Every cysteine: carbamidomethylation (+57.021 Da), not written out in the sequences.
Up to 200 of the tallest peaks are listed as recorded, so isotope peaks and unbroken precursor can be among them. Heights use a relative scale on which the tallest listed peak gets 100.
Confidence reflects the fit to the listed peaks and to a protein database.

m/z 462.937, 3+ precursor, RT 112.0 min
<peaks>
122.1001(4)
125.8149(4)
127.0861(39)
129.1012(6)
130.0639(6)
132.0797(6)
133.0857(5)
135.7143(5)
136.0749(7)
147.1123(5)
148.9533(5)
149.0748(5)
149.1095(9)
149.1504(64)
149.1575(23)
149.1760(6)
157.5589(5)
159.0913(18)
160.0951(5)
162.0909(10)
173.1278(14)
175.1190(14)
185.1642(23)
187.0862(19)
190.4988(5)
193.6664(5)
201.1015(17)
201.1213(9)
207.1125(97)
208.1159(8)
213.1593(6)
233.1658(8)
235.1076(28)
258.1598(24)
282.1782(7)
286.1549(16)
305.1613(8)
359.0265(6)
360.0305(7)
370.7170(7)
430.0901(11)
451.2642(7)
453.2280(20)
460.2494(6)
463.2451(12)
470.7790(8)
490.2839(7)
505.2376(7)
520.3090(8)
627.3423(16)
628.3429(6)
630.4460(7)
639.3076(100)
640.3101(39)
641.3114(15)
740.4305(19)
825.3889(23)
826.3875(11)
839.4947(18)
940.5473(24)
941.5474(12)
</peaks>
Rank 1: SFLVTVIHTLEK [firm, 99%]
Elemental formula: C65H107N15O18 | Calculated monoisotopic mass: 1385.7919 Da | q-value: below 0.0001 | Organism: Homo sapiens | Residues whose order the peaks leave open: S1-F2, T9-E11
Annotation: 129.1012 y1-H2O, 147.1123 y1, 207.1125 a2, 208.1159 a2 iso1, 235.1076 b2, 370.7170 y6++, 451.2642 TVIH internal, 470.7790 y8++, 490.2839 y4, 520.3090 y9++, 627.3423 y5, 628.3429 y5 iso1, 740.4305 y6, 839.4947 y7, 940.5473 y8, 941.5474 y8 iso1

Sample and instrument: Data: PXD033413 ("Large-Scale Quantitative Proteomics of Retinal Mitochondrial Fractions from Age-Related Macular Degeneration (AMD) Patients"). The sample material stems from Homo sapiens. The sample: material: retinal pigment epithelium, organelle-enriched fraction; clinical group: no AMD (Minnesota Grading System stage 1). Proteolysis was carried out with trypsin. The mass spectrometer was Orbitrap Fusion Lumos.